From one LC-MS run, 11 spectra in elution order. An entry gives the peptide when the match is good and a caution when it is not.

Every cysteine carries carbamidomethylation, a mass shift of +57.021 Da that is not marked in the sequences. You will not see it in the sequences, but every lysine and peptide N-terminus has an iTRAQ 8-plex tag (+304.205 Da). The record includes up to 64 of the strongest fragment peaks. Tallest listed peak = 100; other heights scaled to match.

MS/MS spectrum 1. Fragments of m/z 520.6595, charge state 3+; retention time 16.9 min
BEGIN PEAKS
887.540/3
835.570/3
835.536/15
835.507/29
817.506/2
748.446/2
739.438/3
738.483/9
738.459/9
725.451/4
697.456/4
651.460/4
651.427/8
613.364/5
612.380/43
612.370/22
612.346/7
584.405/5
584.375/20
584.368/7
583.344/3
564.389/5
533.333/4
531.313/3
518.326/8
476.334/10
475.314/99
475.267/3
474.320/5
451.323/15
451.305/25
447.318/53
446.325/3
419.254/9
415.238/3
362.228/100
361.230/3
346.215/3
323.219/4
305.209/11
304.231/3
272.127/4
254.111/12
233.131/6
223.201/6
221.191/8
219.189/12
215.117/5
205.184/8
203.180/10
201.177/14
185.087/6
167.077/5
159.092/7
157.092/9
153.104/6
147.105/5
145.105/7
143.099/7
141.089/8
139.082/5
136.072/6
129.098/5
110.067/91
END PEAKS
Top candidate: GIHIPSSLK
Confidence in the match: probable
Precursor error: -5.7 ppm
Intensity explained: 59%
Precursor neutral mass: 1558.957 Da
Fragment assignments:
BEGIN PEAKS
887.540/3 "unknown"
835.570/3 "unknown"
835.536/15 "unknown"
835.507/29 "y5"
817.506/2 "y5-H2O"
748.446/2 "unknown"
739.438/3 "unknown"
738.483/9 "unknown"
738.459/9 "y4"
725.451/4 "b4"
697.456/4 "a4"
651.460/4 "unknown"
651.427/8 "y3"
613.364/5 "unknown"
612.380/43 "b3"
612.370/22 "unknown"
612.346/7 "unknown"
584.405/5 "unknown"
584.375/20 "a3"
584.368/7 "unknown"
583.344/3 "unknown"
564.389/5 "y2"
533.333/4 "unknown"
531.313/3 "unknown"
518.326/8 "unknown"
476.334/10 "unknown"
475.314/99 "b2"
475.267/3 "unknown"
474.320/5 "unknown"
451.323/15 "y1"
451.305/25 "unknown"
447.318/53 "a2"
446.325/3 "unknown"
419.254/9 "unknown"
415.238/3 "unknown"
362.228/100 "b1"
361.230/3 "unknown"
346.215/3 "unknown"
323.219/4 "unknown"
305.209/11 "whole tag"
304.231/3 "unknown"
272.127/4 "unknown"
254.111/12 "unknown"
233.131/6 "unknown"
223.201/6 "unknown"
221.191/8 "unknown"
219.189/12 "unknown"
215.117/5 "unknown"
205.184/8 "unknown"
203.180/10 "unknown"
201.177/14 "unknown"
185.087/6 "unknown"
167.077/5 "unknown"
159.092/7 "unknown"
157.092/9 "unknown"
153.104/6 "unknown"
147.105/5 "unknown"
145.105/7 "unknown"
143.099/7 "unknown"
141.089/8 "unknown"
139.082/5 "unknown"
136.072/6 "unknown"
129.098/5 "unknown"
110.067/91 "imm(H)"
END PEAKS

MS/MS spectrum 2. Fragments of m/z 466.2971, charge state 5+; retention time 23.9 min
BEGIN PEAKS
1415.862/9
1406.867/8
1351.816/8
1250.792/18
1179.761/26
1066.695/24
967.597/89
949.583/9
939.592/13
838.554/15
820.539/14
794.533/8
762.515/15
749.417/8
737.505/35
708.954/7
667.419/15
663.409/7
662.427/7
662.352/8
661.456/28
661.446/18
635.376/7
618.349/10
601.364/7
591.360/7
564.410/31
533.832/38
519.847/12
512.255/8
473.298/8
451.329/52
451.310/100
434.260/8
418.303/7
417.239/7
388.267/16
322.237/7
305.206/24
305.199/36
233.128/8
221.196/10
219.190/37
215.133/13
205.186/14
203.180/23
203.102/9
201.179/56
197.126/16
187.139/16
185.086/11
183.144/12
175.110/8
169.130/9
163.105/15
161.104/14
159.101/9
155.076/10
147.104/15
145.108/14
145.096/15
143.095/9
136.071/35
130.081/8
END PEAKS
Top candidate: KTEVLATTITPLK
Confidence in the match: secure
Precursor error: -4.8 ppm
Intensity explained: 39%
Precursor neutral mass: 2326.449 Da
Fragment assignments:
BEGIN PEAKS
1415.862/9 "unknown"
1406.867/8 "unknown"
1351.816/8 "b7"
1250.792/18 "b6"
1179.761/26 "b5"
1066.695/24 "unknown"
967.597/89 "b3"
949.583/9 "b3-H2O"
939.592/13 "a3"
838.554/15 "b2"
820.539/14 "b2-H2O"
794.533/8 "unknown"
762.515/15 "y4"
749.417/8 "unknown"
737.505/35 "b1"
708.954/7 "unknown"
667.419/15 "b7-H2O++"
663.409/7 "unknown"
662.427/7 "unknown"
662.352/8 "unknown"
661.456/28 "y3"
661.446/18 "unknown"
635.376/7 "unknown"
618.349/10 "unknown"
601.364/7 "unknown"
591.360/7 "unknown"
564.410/31 "y2"
533.832/38 "b4++"
519.847/12 "unknown"
512.255/8 "unknown"
473.298/8 "unknown"
451.329/52 "unknown"
451.310/100 "y1"
434.260/8 "unknown"
418.303/7 "unknown"
417.239/7 "unknown"
388.267/16 "unknown"
322.237/7 "unknown"
305.206/24 "unknown"
305.199/36 "unknown"
233.128/8 "unknown"
221.196/10 "unknown"
219.190/37 "unknown"
215.133/13 "unknown"
205.186/14 "unknown"
203.180/23 "unknown"
203.102/9 "unknown"
201.179/56 "unknown"
197.126/16 "unknown"
187.139/16 "unknown"
185.086/11 "unknown"
183.144/12 "unknown"
175.110/8 "unknown"
169.130/9 "unknown"
163.105/15 "unknown"
161.104/14 "unknown"
159.101/9 "unknown"
155.076/10 "unknown"
147.104/15 "unknown"
145.108/14 "unknown"
145.096/15 "unknown"
143.095/9 "unknown"
136.071/35 "unknown"
130.081/8 "unknown"
END PEAKS

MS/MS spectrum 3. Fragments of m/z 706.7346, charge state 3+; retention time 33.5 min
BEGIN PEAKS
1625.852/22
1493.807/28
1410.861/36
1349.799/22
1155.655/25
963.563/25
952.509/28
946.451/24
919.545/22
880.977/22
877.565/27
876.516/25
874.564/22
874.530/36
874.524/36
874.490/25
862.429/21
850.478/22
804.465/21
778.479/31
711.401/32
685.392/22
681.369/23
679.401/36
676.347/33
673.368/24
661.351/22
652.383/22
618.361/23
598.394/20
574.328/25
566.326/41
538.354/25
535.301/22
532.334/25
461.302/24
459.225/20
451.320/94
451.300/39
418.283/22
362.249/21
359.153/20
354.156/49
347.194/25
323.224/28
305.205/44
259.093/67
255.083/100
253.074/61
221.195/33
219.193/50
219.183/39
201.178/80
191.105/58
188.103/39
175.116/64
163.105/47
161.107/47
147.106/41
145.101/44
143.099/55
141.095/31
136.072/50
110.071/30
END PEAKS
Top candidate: FNLVVAQDGTGNFK
Confidence in the match: probable
Precursor error: +4.2 ppm
Intensity explained: 8%
Precursor neutral mass: 2117.182 Da
Fragment assignments:
BEGIN PEAKS
1625.852/22 "unknown"
1493.807/28 "unknown"
1410.861/36 "unknown"
1349.799/22 "unknown"
1155.655/25 "unknown"
963.563/25 "unknown"
952.509/28 "unknown"
946.451/24 "unknown"
919.545/22 "unknown"
880.977/22 "unknown"
877.565/27 "unknown"
876.516/25 "unknown"
874.564/22 "unknown"
874.530/36 "unknown"
874.524/36 "unknown"
874.490/25 "unknown"
862.429/21 "unknown"
850.478/22 "unknown"
804.465/21 "unknown"
778.479/31 "b4"
711.401/32 "unknown"
685.392/22 "unknown"
681.369/23 "unknown"
679.401/36 "unknown"
676.347/33 "unknown"
673.368/24 "unknown"
661.351/22 "unknown"
652.383/22 "unknown"
618.361/23 "unknown"
598.394/20 "y2"
574.328/25 "unknown"
566.326/41 "b2"
538.354/25 "unknown"
535.301/22 "unknown"
532.334/25 "unknown"
461.302/24 "unknown"
459.225/20 "unknown"
451.320/94 "y1"
451.300/39 "unknown"
418.283/22 "unknown"
362.249/21 "unknown"
359.153/20 "unknown"
354.156/49 "unknown"
347.194/25 "unknown"
323.224/28 "unknown"
305.205/44 "unknown"
259.093/67 "unknown"
255.083/100 "unknown"
253.074/61 "unknown"
221.195/33 "unknown"
219.193/50 "unknown"
219.183/39 "unknown"
201.178/80 "unknown"
191.105/58 "unknown"
188.103/39 "unknown"
175.116/64 "unknown"
163.105/47 "unknown"
161.107/47 "unknown"
147.106/41 "unknown"
145.101/44 "unknown"
143.099/55 "unknown"
141.095/31 "unknown"
136.072/50 "unknown"
110.071/30 "unknown"
END PEAKS

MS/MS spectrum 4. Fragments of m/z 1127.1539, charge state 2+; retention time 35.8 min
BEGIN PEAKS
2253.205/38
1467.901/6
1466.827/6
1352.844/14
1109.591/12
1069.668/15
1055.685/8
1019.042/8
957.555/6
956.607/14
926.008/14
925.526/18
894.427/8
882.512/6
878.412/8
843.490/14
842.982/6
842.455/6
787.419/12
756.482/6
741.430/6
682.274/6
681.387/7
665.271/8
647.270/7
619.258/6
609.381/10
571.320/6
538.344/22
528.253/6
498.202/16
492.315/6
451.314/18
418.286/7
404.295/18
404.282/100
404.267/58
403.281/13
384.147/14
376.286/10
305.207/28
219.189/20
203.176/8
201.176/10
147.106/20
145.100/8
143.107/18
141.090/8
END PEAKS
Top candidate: VPGNDNPSVLISFASK
Confidence in the match: probable
Precursor error: +13.6 ppm
Intensity explained: 36%
Precursor neutral mass: 2252.293 Da
Fragment assignments:
BEGIN PEAKS
2253.205/38 "unknown"
1467.901/6 "unknown"
1466.827/6 "y11"
1352.844/14 "unknown"
1109.591/12 "unknown"
1069.668/15 "y7"
1055.685/8 "unknown"
1019.042/8 "unknown"
957.555/6 "unknown"
956.607/14 "unknown"
926.008/14 "unknown"
925.526/18 "unknown"
894.427/8 "unknown"
882.512/6 "unknown"
878.412/8 "unknown"
843.490/14 "y5"
842.982/6 "unknown"
842.455/6 "unknown"
787.419/12 "b5"
756.482/6 "unknown"
741.430/6 "unknown"
682.274/6 "unknown"
681.387/7 "unknown"
665.271/8 "unknown"
647.270/7 "unknown"
619.258/6 "unknown"
609.381/10 "y3"
571.320/6 "unknown"
538.344/22 "y2"
528.253/6 "unknown"
498.202/16 "unknown"
492.315/6 "unknown"
451.314/18 "y1"
418.286/7 "unknown"
404.295/18 "unknown"
404.282/100 "b1"
404.267/58 "unknown"
403.281/13 "unknown"
384.147/14 "int. PGND"
376.286/10 "a1"
305.207/28 "whole tag"
219.189/20 "unknown"
203.176/8 "unknown"
201.176/10 "unknown"
147.106/20 "unknown"
145.100/8 "unknown"
143.107/18 "unknown"
141.090/8 "unknown"
END PEAKS

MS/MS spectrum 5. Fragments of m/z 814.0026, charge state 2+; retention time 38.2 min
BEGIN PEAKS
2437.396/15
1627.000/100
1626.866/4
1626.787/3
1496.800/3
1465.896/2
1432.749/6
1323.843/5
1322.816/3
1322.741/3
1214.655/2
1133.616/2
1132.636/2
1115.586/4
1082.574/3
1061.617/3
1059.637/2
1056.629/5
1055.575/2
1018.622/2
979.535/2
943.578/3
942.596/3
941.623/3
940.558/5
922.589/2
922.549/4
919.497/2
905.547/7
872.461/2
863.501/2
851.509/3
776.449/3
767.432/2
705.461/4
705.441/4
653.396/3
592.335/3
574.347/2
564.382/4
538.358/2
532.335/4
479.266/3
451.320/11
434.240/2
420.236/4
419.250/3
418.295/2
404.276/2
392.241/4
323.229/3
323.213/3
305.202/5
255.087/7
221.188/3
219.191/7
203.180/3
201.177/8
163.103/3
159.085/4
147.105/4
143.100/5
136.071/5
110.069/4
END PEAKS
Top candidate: SSLLAELASK
Confidence in the match: probable
Precursor error: +5.7 ppm
Intensity explained: 10%
Precursor neutral mass: 1625.991 Da
Fragment assignments:
BEGIN PEAKS
2437.396/15 "unknown"
1627.000/100 "unknown"
1626.866/4 "unknown"
1626.787/3 "unknown"
1496.800/3 "unknown"
1465.896/2 "unknown"
1432.749/6 "unknown"
1323.843/5 "unknown"
1322.816/3 "unknown"
1322.741/3 "unknown"
1214.655/2 "unknown"
1133.616/2 "unknown"
1132.636/2 "unknown"
1115.586/4 "unknown"
1082.574/3 "unknown"
1061.617/3 "unknown"
1059.637/2 "unknown"
1056.629/5 "unknown"
1055.575/2 "unknown"
1018.622/2 "b7"
979.535/2 "unknown"
943.578/3 "unknown"
942.596/3 "unknown"
941.623/3 "unknown"
940.558/5 "unknown"
922.589/2 "unknown"
922.549/4 "y6"
919.497/2 "unknown"
905.547/7 "unknown"
872.461/2 "unknown"
863.501/2 "unknown"
851.509/3 "y5"
776.449/3 "unknown"
767.432/2 "unknown"
705.461/4 "unknown"
705.441/4 "b4"
653.396/3 "unknown"
592.335/3 "unknown"
574.347/2 "b3-H2O"
564.382/4 "unknown"
538.358/2 "y2"
532.335/4 "unknown"
479.266/3 "unknown"
451.320/11 "y1"
434.240/2 "unknown"
420.236/4 "unknown"
419.250/3 "unknown"
418.295/2 "unknown"
404.276/2 "unknown"
392.241/4 "b1"
323.229/3 "unknown"
323.213/3 "unknown"
305.202/5 "unknown"
255.087/7 "unknown"
221.188/3 "unknown"
219.191/7 "unknown"
203.180/3 "unknown"
201.177/8 "unknown"
163.103/3 "unknown"
159.085/4 "unknown"
147.105/4 "unknown"
143.100/5 "unknown"
136.071/5 "unknown"
110.069/4 "unknown"
END PEAKS

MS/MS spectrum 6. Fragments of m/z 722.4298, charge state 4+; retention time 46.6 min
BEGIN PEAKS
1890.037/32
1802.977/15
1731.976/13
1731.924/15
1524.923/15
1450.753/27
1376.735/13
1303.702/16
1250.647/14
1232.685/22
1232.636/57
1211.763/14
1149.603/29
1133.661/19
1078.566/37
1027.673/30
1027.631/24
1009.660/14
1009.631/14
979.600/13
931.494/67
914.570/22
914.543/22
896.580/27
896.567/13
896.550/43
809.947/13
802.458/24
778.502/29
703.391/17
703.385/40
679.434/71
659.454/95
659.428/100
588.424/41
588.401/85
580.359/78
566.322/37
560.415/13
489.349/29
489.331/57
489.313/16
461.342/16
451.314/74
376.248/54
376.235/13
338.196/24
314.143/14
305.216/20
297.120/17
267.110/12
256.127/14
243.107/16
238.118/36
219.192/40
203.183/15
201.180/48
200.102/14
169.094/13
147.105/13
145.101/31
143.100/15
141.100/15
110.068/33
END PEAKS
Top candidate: ALVAPASLIAQNAGIEGEVVVEK
Confidence in the match: secure
Precursor error: +7.4 ppm
Intensity explained: 41%
Precursor neutral mass: 2885.690 Da
Fragment assignments:
BEGIN PEAKS
1890.037/32 "unknown"
1802.977/15 "unknown"
1731.976/13 "unknown"
1731.924/15 "unknown"
1524.923/15 "b13"
1450.753/27 "unknown"
1376.735/13 "unknown"
1303.702/16 "unknown"
1250.647/14 "unknown"
1232.685/22 "unknown"
1232.636/57 "unknown"
1211.763/14 "b10"
1149.603/29 "unknown"
1133.661/19 "unknown"
1078.566/37 "unknown"
1027.673/30 "unknown"
1027.631/24 "b8"
1009.660/14 "unknown"
1009.631/14 "b8-H2O"
979.600/13 "unknown"
931.494/67 "unknown"
914.570/22 "b7"
914.543/22 "unknown"
896.580/27 "unknown"
896.567/13 "unknown"
896.550/43 "b7-H2O"
809.947/13 "unknown"
802.458/24 "unknown"
778.502/29 "y4"
703.391/17 "unknown"
703.385/40 "unknown"
679.434/71 "y3"
659.454/95 "unknown"
659.428/100 "b4"
588.424/41 "unknown"
588.401/85 "b3"
580.359/78 "y2"
566.322/37 "unknown"
560.415/13 "a3"
489.349/29 "unknown"
489.331/57 "b2"
489.313/16 "unknown"
461.342/16 "a2"
451.314/74 "y1"
376.248/54 "b1"
376.235/13 "unknown"
338.196/24 "unknown"
314.143/14 "int. AQN"
305.216/20 "unknown"
297.120/17 "unknown"
267.110/12 "unknown"
256.127/14 "int. PAS"
243.107/16 "int. NAG"
238.118/36 "int. PAS-H2O"
219.192/40 "unknown"
203.183/15 "unknown"
201.180/48 "unknown"
200.102/14 "unknown"
169.094/13 "unknown"
147.105/13 "unknown"
145.101/31 "unknown"
143.100/15 "unknown"
141.100/15 "unknown"
110.068/33 "unknown"
END PEAKS
Likely interfering peptide: GFGHVEFATAEAAQSALELNEHELLNRPVR (5+, m/z 722.79): b3 566.322, b4 703.385, b6 931.494, b7 1078.566, b8 1149.603, b9 1250.647, y11 1376.735, y15 1802.977

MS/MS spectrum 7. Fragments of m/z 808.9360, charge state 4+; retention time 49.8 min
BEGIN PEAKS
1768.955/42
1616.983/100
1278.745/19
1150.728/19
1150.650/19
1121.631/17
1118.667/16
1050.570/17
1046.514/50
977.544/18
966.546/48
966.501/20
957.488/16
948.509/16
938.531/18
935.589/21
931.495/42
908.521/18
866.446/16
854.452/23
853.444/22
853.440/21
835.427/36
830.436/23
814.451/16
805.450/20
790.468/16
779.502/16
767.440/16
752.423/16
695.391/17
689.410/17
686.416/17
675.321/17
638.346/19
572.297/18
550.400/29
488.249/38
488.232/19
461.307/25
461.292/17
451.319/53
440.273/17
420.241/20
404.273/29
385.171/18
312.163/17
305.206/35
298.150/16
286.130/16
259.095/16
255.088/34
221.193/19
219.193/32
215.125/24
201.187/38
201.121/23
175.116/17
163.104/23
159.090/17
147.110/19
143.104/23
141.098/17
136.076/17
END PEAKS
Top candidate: unknown
Precursor neutral mass: 3231.715 Da

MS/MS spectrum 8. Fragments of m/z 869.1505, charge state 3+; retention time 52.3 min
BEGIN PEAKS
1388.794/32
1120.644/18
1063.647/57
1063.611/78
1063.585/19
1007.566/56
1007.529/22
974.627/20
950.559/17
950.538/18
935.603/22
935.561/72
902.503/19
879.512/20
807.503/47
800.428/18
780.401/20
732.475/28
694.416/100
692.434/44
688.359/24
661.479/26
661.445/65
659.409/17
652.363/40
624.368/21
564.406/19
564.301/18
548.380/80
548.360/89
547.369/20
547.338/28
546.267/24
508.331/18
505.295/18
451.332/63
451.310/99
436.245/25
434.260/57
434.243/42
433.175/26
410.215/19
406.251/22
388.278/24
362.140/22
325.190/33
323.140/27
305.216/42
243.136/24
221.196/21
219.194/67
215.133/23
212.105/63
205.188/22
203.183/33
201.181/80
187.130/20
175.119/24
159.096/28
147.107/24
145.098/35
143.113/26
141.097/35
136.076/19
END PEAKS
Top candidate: EAFQVAGIGSEFFELQPK
Confidence in the match: favoured
Precursor neutral mass: 2604.430 Da
Fragment assignments:
BEGIN PEAKS
1388.794/32 "unknown"
1120.644/18 "b8"
1063.647/57 "unknown"
1063.611/78 "unknown"
1063.585/19 "unknown"
1007.566/56 "unknown"
1007.529/22 "b7"
974.627/20 "unknown"
950.559/17 "unknown"
950.538/18 "b6"
935.603/22 "unknown"
935.561/72 "unknown"
902.503/19 "unknown"
879.512/20 "b5"
807.503/47 "unknown"
800.428/18 "unknown"
780.401/20 "unknown"
732.475/28 "unknown"
694.416/100 "unknown"
692.434/44 "unknown"
688.359/24 "unknown"
661.479/26 "unknown"
661.445/65 "unknown"
659.409/17 "y3-NH3"
652.363/40 "b3"
624.368/21 "a3"
564.406/19 "unknown"
564.301/18 "unknown"
548.380/80 "y2"
548.360/89 "unknown"
547.369/20 "unknown"
547.338/28 "unknown"
546.267/24 "unknown"
508.331/18 "unknown"
505.295/18 "b2"
451.332/63 "unknown"
451.310/99 "y1"
436.245/25 "unknown"
434.260/57 "b1"
434.243/42 "unknown"
433.175/26 "unknown"
410.215/19 "unknown"
406.251/22 "unknown"
388.278/24 "unknown"
362.140/22 "unknown"
325.190/33 "unknown"
323.140/27 "unknown"
305.216/42 "whole tag"
243.136/24 "unknown"
221.196/21 "unknown"
219.194/67 "unknown"
215.133/23 "unknown"
212.105/63 "unknown"
205.188/22 "unknown"
203.183/33 "unknown"
201.181/80 "unknown"
187.130/20 "unknown"
175.119/24 "unknown"
159.096/28 "unknown"
147.107/24 "unknown"
145.098/35 "unknown"
143.113/26 "unknown"
141.097/35 "unknown"
136.076/19 "unknown"
END PEAKS
Likely interfering peptide: EIFLQQPNLLELEAPIK (3+, m/z 868.52): y2 564.406, b3 694.416, b4 807.503, b5 935.561, y6 974.627, b6 1063.611

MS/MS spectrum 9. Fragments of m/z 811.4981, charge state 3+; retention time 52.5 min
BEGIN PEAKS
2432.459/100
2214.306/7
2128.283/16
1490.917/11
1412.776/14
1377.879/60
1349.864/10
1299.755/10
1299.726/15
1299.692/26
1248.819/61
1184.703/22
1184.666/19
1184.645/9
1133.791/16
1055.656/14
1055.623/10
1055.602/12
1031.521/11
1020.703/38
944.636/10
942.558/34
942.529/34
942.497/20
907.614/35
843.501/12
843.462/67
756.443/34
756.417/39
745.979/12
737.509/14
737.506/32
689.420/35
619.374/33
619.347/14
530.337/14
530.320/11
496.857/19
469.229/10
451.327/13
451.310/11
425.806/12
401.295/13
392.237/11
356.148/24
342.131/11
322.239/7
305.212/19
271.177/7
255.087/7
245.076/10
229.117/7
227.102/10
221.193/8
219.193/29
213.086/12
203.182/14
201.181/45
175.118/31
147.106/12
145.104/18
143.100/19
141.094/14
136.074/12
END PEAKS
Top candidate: KLGLIDEIVSPEELLR
Confidence in the match: secure
Precursor error: +8.8 ppm
Intensity explained: 56%
Precursor neutral mass: 2431.472 Da
Fragment assignments:
BEGIN PEAKS
2432.459/100 "prec"
2214.306/7 "unknown"
2128.283/16 "unknown"
1490.917/11 "b8"
1412.776/14 "y12"
1377.879/60 "b7"
1349.864/10 "a7"
1299.755/10 "unknown"
1299.726/15 "unknown"
1299.692/26 "y11"
1248.819/61 "b6"
1184.703/22 "unknown"
1184.666/19 "unknown"
1184.645/9 "y10"
1133.791/16 "b5"
1055.656/14 "unknown"
1055.623/10 "unknown"
1055.602/12 "y9"
1031.521/11 "unknown"
1020.703/38 "b4"
944.636/10 "unknown"
942.558/34 "unknown"
942.529/34 "y8"
942.497/20 "unknown"
907.614/35 "b3"
843.501/12 "unknown"
843.462/67 "y7"
756.443/34 "unknown"
756.417/39 "y6"
745.979/12 "b8++"
737.509/14 "b1"
737.506/32 "unknown"
689.420/35 "b7++"
619.374/33 "unknown"
619.347/14 "unknown"
530.337/14 "y4"
530.320/11 "unknown"
496.857/19 "unknown"
469.229/10 "int. PEEL"
451.327/13 "unknown"
451.310/11 "unknown"
425.806/12 "b2++"
401.295/13 "y3"
392.237/11 "unknown"
356.148/24 "int. PEE"
342.131/11 "unknown"
322.239/7 "unknown"
305.212/19 "whole tag"
271.177/7 "y2-NH3"
255.087/7 "unknown"
245.076/10 "int. DE"
229.117/7 "int. ID"
227.102/10 "int. PE"
221.193/8 "unknown"
219.193/29 "unknown"
213.086/12 "unknown"
203.182/14 "unknown"
201.181/45 "unknown"
175.118/31 "y1"
147.106/12 "unknown"
145.104/18 "unknown"
143.100/19 "unknown"
141.094/14 "unknown"
136.074/12 "unknown"
END PEAKS

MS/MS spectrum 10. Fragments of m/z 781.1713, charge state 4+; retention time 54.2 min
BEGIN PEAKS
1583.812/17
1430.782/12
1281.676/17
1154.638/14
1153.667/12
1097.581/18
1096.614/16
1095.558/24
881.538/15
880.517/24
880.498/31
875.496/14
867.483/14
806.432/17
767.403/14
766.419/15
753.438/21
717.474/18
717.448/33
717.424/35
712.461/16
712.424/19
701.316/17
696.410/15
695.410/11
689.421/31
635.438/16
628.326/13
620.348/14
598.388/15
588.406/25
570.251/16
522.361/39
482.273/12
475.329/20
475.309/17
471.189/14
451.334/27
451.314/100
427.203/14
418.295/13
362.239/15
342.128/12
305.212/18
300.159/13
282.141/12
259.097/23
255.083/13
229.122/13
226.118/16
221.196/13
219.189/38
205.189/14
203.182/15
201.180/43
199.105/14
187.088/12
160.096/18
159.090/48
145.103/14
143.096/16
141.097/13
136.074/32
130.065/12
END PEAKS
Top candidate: GIIEYWSPTTLQFPEDEVNFK
Confidence in the match: probable
Precursor error: +9.3 ppm
Intensity explained: 30%
Precursor neutral mass: 3120.656 Da
Fragment assignments:
BEGIN PEAKS
1583.812/17 "unknown"
1430.782/12 "unknown"
1281.676/17 "y8"
1154.638/14 "unknown"
1153.667/12 "unknown"
1097.581/18 "unknown"
1096.614/16 "unknown"
1095.558/24 "unknown"
881.538/15 "unknown"
880.517/24 "b5"
880.498/31 "unknown"
875.496/14 "unknown"
867.483/14 "unknown"
806.432/17 "unknown"
767.403/14 "unknown"
766.419/15 "unknown"
753.438/21 "unknown"
717.474/18 "unknown"
717.448/33 "b4"
717.424/35 "unknown"
712.461/16 "unknown"
712.424/19 "y3"
701.316/17 "unknown"
696.410/15 "unknown"
695.410/11 "y3-NH3"
689.421/31 "unknown"
635.438/16 "unknown"
628.326/13 "unknown"
620.348/14 "unknown"
598.388/15 "y2"
588.406/25 "b3"
570.251/16 "unknown"
522.361/39 "unknown"
482.273/12 "unknown"
475.329/20 "unknown"
475.309/17 "b2"
471.189/14 "unknown"
451.334/27 "unknown"
451.314/100 "y1"
427.203/14 "unknown"
418.295/13 "unknown"
362.239/15 "b1"
342.128/12 "unknown"
305.212/18 "whole tag"
300.159/13 "int. PTT"
282.141/12 "unknown"
259.097/23 "unknown"
255.083/13 "unknown"
229.122/13 "unknown"
226.118/16 "unknown"
221.196/13 "unknown"
219.189/38 "unknown"
205.189/14 "unknown"
203.182/15 "unknown"
201.180/43 "unknown"
199.105/14 "unknown"
187.088/12 "unknown"
160.096/18 "unknown"
159.090/48 "imm(W)"
145.103/14 "unknown"
143.096/16 "unknown"
141.097/13 "unknown"
136.074/32 "imm(Y)"
130.065/12 "unknown"
END PEAKS

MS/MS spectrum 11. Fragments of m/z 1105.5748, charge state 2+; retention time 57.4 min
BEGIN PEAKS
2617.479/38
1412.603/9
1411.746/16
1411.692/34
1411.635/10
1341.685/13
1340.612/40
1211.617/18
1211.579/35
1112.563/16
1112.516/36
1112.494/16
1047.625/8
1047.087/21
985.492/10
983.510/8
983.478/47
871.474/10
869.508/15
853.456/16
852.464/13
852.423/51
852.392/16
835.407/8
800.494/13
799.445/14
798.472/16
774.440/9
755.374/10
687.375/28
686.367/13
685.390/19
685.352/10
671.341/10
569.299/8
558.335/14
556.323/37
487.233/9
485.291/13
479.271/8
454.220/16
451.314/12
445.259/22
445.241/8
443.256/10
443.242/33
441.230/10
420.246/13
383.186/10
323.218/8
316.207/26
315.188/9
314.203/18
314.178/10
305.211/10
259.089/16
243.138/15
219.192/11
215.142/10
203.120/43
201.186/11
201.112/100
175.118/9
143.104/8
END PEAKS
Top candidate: none found
Precursor neutral mass: 2209.135 Da

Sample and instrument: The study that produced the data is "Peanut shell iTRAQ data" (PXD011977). Sampled organism(s): Arachis hypogaea. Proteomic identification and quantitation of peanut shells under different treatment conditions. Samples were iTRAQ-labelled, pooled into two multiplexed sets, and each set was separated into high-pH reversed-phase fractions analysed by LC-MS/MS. Experimental condition: run type: fraction series; material: shell; extract: high-pH reversed-phase peptide fraction; itraq channels: mixed treatment conditions. enzyme=trypsin. The instrument in this experiment was TripleTOF 5600.